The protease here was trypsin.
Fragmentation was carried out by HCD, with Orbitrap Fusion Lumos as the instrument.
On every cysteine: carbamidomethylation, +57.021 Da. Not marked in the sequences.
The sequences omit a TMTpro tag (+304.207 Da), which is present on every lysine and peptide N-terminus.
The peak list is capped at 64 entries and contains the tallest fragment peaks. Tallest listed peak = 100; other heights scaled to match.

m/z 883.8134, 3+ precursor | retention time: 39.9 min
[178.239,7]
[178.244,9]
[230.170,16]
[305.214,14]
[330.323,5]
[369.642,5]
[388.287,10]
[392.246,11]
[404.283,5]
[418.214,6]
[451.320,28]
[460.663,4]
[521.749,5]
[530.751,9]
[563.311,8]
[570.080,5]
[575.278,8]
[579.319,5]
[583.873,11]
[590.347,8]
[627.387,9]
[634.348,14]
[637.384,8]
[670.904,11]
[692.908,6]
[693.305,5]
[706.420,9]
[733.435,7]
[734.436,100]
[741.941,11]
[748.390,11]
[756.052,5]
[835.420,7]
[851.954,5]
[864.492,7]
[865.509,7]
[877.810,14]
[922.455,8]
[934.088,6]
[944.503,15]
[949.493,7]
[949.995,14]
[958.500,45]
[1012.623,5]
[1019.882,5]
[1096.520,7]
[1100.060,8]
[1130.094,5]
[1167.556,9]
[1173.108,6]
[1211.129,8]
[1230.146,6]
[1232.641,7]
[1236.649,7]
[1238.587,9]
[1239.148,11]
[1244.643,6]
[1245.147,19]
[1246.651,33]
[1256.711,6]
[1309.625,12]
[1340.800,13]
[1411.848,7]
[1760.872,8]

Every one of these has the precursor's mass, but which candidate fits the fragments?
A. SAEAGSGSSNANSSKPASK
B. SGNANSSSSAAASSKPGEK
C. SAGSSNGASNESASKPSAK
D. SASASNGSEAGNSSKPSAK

SGNANSSSSAAASSKPGEK, labeled B.

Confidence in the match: near certain
Peaks accounted for:
451.320 y1
637.384 y3
734.436 y4
583.873 y5(2+)
627.387 y6(2+)
1340.800 y7
670.904 y7(2+)
1411.848 y8
706.420 y8(2+)
741.941 y9(2+)
864.492 y12(2+)
392.246 b1
563.311 b3
634.348 b4
748.390 b5
835.420 b6
922.455 b7
1096.520 b9
1167.556 b10
1238.587 b11
1309.625 b12
958.500 b15(2+)
1100.060 b18(2+)
733.435 y9-NH3(2+)
949.493 b15-H2O(2+)
949.995 b15-NH3(2+)
877.810 p-H2O(3+)
305.214 whole tag